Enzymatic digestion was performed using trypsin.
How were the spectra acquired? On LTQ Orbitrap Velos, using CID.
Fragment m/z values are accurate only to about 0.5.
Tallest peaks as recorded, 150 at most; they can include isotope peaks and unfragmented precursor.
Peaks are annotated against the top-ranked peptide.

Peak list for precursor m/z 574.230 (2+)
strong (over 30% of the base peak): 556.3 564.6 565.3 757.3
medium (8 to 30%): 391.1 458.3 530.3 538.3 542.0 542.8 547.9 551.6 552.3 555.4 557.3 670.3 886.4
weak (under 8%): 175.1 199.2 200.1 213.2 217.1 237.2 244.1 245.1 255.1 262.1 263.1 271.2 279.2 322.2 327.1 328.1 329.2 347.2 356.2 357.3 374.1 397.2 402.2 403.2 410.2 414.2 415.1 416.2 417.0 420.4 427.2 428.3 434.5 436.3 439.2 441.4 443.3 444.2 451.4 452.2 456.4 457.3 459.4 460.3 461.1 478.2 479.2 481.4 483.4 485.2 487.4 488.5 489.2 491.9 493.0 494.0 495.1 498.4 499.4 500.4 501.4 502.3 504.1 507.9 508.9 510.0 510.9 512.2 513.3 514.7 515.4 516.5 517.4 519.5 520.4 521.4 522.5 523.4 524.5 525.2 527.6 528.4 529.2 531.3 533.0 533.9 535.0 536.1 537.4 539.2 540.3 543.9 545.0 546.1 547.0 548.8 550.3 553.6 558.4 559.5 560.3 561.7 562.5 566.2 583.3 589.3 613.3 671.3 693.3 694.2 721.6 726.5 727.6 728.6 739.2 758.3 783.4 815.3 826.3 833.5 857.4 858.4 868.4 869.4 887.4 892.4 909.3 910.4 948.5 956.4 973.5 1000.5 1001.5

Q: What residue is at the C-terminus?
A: Arginine (R)

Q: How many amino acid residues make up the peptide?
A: It has 9 residues.

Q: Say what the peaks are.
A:
y1+	175.1
b2-NH3+	245.1
b2+	262.1
y2+	322.2
b3-NH3+	374.1
b3+	391.1
y3+	436.3
b4+	478.2
precursor-H2O++	565.3
y4+	583.3
y5+	670.3
y5+ iso1	671.3
y6+	757.3
y6+ iso1	758.3
y7-H2O+	868.4
y7-H2O+ iso1	869.4
y7+	886.4
y7+ iso1	887.4

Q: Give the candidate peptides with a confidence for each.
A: M(+15.99)NESSM(+15.99)NFR (0.99)

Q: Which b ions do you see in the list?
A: b2, b3 and b4.